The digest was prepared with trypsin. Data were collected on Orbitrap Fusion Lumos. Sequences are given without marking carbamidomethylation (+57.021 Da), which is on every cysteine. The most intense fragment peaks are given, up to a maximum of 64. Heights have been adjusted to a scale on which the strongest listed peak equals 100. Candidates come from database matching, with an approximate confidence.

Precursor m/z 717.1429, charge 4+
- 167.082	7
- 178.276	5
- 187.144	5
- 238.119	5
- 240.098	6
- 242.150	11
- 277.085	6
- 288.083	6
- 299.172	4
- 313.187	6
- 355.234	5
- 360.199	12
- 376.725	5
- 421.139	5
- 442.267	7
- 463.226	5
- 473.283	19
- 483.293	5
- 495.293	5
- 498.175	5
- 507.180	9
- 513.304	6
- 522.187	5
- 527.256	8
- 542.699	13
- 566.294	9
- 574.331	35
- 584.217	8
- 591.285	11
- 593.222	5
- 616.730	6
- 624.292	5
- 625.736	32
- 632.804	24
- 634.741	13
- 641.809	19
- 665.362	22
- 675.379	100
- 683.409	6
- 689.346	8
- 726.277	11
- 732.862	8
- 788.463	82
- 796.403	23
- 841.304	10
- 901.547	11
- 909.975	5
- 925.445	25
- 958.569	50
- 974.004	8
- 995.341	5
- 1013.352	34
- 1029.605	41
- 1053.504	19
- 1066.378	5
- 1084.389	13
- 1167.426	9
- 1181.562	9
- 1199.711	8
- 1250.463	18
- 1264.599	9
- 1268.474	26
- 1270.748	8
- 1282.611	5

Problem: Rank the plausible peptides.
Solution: {"SVLHEVMEQQTISIAK(ac)AGIITTLNAR": 0.90}

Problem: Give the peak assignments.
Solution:
* 675.379 = y6+
* 788.463 = y7+
* 958.569 = y9+
* 1029.605 = y10+
* 574.331 = y5+
* 925.445 = b8+
* 632.804 = b11-H2O++
* 796.403 = b7+
* 665.362 = b6+
* 641.809 = b11++
* 473.283 = y4+
* 1053.504 = b9+
* 360.199 = y3+
* 901.547 = y8+
* 242.150 = internal AK(ac)
* 591.285 = b10++
* 1181.562 = b10+
* 1264.599 = b11-H2O+
* 566.294 = b5+
* 974.004 = b18-H2O++
* 527.256 = b9++
* 689.346 = b12-H2O++
* 1199.711 = y11+
* 1270.748 = y12+
* 732.862 = b13-H2O++
* 442.267 = internal SIAK(ac)
* 313.187 = internal AK(ac)A
* 683.409 = y13-H2O++
* 1282.611 = b11+
* 909.975 = b16-H2O++
* 463.226 = b8++
* 355.234 = internal IAK(ac)
* 299.172 = internal K(ac)AG

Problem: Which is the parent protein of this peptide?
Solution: DNA replication licensing factor MCM4 (MCM4, P30665), residues 643 to 668.

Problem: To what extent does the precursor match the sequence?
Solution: Computed m/z 717.1430, giving -0.2 ppm error.

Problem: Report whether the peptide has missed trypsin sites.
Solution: Zero missed sites.